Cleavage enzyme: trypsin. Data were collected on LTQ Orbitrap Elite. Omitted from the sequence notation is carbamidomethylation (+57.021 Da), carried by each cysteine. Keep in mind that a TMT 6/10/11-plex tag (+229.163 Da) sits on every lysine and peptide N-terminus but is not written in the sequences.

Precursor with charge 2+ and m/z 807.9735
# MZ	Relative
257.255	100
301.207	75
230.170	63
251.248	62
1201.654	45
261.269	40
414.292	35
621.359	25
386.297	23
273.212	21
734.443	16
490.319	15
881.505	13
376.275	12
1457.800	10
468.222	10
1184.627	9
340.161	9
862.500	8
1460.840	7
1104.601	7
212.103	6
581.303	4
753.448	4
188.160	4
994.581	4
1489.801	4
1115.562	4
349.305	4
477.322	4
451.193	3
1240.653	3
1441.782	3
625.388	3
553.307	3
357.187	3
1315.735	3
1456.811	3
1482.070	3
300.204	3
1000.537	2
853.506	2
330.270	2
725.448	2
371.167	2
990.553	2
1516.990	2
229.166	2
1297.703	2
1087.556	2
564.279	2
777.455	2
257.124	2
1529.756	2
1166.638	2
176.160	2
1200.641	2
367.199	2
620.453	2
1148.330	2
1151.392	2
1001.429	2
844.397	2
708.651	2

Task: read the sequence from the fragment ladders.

Given a precursor m/z of 807.9735 and a charge of 2+, the neutral mass equals 1613.932 Da.

The y series is read from the C-terminus and starts from water plus a proton (19.018):
y1 376.275: +357.257 = K(+229.16)
y2 490.319: +114.044 = N
y3 621.359: +131.040 = M
y4 734.443: +113.084 = L/I
y5 862.500: +128.057 = Q
y6 990.553: +128.053 = Q
y7 1104.601: +114.048 = N
y8 1201.654: +97.053 = P
From the last y ion to the intact peptide (MH+): 413.29 = a gap that may be A + L/I, after taking off the terminal +229.16 (this step gives no order)

b ions read from the N-terminal end; the starting point is a proton (1.007):
b1 301.207: +300.200 = A with the terminal +229.16
b2 414.292: +113.085 = L/I
b4 625.388: +211.096 = a gap that may be N + P (this step gives no order)
b5 753.448: +128.060 = Q
b6 881.505: +128.057 = Q
b7 994.581: +113.076 = L/I
What remains between the final b ion and the whole peptide (MH+, less water)? 602.35 = an unresolved gap

The matching sequence is AIPNQQIMNK, which has a calculated mass of 1613.933 Da. Caveat: nothing in these steps tells L from I.

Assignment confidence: almost certain, 99%
Peak annotations: 376.275 (y1 +K) | 490.319 (y2 +N) | 621.359 (y3 +M) | 734.443 (y4 +I) | 862.500 (y5 +Q) | 990.553 (y6 +Q) | 1104.601 (y7 +N) | 1201.654 (y8 +P) | 301.207 (b1 +A) | 414.292 (b2 +I) | 625.388 (b4 +PN) | 753.448 (b5 +Q) | 881.505 (b6 +Q) | 994.581 (b7 +I) | 1184.627 (y8-NH3) | 1297.703 (y9-NH3) | 273.212 (a1) | 386.297 (a2) | 725.448 (a5) | 853.506 (a6) | 212.103 (int. PN) | 257.124 (int. QQ) | 340.161 (int. PNQ) | 371.167 (int. NQQ) | 468.222 (int. PNQQ) | 581.303 (int. PNQQI) | 230.170 (intact tag)